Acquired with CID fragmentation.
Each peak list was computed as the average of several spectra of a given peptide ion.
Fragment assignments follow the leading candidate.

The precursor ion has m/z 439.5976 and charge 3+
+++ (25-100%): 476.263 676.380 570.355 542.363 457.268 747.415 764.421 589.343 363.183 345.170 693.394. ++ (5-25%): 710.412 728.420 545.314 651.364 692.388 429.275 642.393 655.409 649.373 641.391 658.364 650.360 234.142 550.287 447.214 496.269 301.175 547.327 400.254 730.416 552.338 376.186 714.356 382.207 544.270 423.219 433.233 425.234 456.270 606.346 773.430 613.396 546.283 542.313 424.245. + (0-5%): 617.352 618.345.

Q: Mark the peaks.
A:
* 234.142 = y2
* 363.183 = y3
* 476.263 = y4
* 589.343 = y5
* 676.380 = y6
* 747.415 = y7
* 400.254 = b4
* 457.268 = b5
* 570.355 = b6
* 641.391 = b7
* 728.420 = b8
* 542.313 = b11²⁺
* 345.170 = y3-H2O
* 658.364 = y6-H2O
* 552.338 = b6-H2O
* 710.412 = b8-H2O
* 429.275 = a5
* 542.363 = a6
* 613.396 = a7

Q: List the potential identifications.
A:
  KLSAGIASILESK (confidence 0.99)

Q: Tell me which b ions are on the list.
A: b4, b5, b6, b7, b8 and b11.

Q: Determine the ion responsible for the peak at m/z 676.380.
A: m/z 676.380 is assigned as y6, that is, the last 6 residues (SILESK), charge 1+.

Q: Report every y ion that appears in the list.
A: y2, y3, y4, y5, y6 and y7.